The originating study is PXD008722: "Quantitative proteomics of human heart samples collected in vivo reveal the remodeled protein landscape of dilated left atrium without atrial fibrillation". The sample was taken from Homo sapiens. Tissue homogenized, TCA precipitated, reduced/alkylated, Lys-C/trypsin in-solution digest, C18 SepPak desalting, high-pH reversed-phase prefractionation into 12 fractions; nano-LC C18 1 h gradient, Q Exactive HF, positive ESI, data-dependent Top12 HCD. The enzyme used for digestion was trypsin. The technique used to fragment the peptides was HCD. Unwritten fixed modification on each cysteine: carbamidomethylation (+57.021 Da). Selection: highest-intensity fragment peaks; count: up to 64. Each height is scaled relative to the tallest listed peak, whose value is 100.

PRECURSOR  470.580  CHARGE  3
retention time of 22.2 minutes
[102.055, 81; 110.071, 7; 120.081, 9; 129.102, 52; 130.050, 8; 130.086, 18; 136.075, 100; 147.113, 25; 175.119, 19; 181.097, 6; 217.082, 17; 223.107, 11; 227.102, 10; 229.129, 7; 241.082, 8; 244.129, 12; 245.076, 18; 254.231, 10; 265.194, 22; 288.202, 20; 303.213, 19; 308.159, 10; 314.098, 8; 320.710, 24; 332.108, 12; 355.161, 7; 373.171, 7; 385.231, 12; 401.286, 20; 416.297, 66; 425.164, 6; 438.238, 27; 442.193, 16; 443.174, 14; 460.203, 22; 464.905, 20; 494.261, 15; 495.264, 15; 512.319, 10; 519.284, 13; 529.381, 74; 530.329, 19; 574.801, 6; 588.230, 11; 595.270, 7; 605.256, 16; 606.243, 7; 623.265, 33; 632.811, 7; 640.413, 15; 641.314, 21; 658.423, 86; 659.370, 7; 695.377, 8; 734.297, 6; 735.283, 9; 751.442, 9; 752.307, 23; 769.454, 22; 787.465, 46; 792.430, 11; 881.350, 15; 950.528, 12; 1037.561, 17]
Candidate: KDESYEELLRK
Estimated confidence: almost certain
Close rivals: none close
Theoretical neutral mass: 1408.7198 Da | Matched intensity: 80% | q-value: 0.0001 | Protein: Titin (TTN, Q8WZ42) | Protein's organism: Homo sapiens | Measured neutral mass: 1408.718 Da | Stretches of unproven order: none
Assignments: 136.075 -> imm(Y) | 658.423 -> y5 | 102.055 -> imm(E) | 529.381 -> y4 | 416.297 -> y3 | 129.102 -> y1-H2O | 787.465 -> y6 | 623.265 -> b5 | 147.113 -> y1 | 320.710 -> y5-H2O(2+) | 752.307 -> b6 | 460.203 -> b4 | 769.454 -> y6-H2O | 265.194 -> y4(2+) | 641.314 -> y10(2+) | 464.905 -> precursor-NH3(3+) | 303.213 -> y2 | 245.076 -> internal-DE | 130.086 -> y1-NH3 | 217.082 -> internal-ES | 1037.561 -> y8 | 442.193 -> b4-H2O | 605.256 -> b5-H2O | 640.413 -> y5-H2O | 881.350 -> b7 | 443.174 -> b4-NH3 | 519.284 -> y8(2+) | 385.231 -> y6-H2O(2+) | 332.108 -> internal-DES | 244.129 -> b2 | 950.528 -> y7 | 227.102 -> b2-NH3 | 512.319 -> internal-ELLR | 735.283 -> b6-NH3 | 314.098 -> internal-DES-H2O | 606.243 -> b5-NH3 | 355.161 -> b3-H2O | 373.171 -> b3 | 595.270 -> a5 | 632.811 -> y10-NH3(2+) | 574.801 -> y9-H2O(2+) | 734.297 -> b6-H2O